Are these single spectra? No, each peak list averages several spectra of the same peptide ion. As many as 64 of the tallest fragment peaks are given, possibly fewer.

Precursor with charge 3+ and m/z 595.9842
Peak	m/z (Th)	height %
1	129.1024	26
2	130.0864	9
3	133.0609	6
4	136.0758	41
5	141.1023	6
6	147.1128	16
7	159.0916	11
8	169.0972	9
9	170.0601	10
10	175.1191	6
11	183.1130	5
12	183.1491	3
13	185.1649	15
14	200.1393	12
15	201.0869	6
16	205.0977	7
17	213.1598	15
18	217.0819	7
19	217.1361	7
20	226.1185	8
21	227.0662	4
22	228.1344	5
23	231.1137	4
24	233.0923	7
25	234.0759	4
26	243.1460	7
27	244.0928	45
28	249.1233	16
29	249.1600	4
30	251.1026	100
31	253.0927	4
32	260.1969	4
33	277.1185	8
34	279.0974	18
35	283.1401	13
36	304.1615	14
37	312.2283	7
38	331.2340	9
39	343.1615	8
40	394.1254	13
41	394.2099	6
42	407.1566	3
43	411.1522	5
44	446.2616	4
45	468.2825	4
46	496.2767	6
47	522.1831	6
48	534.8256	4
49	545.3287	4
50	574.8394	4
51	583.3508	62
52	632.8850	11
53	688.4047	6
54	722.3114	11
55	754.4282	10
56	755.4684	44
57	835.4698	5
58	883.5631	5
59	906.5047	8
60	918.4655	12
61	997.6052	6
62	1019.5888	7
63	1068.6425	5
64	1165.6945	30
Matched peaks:
y1 +K: 147.11
y2 +I: 260.20
y3 +A: 331.23
y4 +D: 446.26
y5 +V: 545.33
y7 +PI: 755.47
y8 +K: 883.56
y9 +N: 997.61
y10 +A: 1068.64
y10++: 534.83
y11 +P: 1165.69
y11++: 583.35
y12++ +V: 632.89
y14++ +DQ: 754.43
b2 +N(deam)Y: 279.10
b3 +D: 394.13
b4 +Q: 522.18
y1-H2O: 129.10
y1-NH3: 130.09
y11-NH3++: 574.84
y13-NH3++: 688.40
a2: 251.10
internal PA-CO: 141.10
internal PA: 169.10
internal IV-CO: 185.16
internal QV-CO: 200.14
internal IV: 213.16
internal QV: 228.13
internal NK: 243.15
internal DQ: 244.09
internal PAN: 283.14
internal DQV: 343.16
internal YDQ: 407.16
internal PIVDA: 496.28
imm. Y: 136.08
Top hit: N(deam)YDQVPANKPIVDAIK - 0.99
PTMs: deamidation on N1; Monoisotopic mass: 1784.9309 Da; Explained intensity: 74%; Bond coverage: 13 of 15; Protein: Leu/Ile/Val-binding protein (livJ, P0AD96); Location: 274-289; Residues the ladder does not order: N1-Y2, P10-I11

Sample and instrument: Taxon: Escherichia coli. Method used for fragmentation: HCD.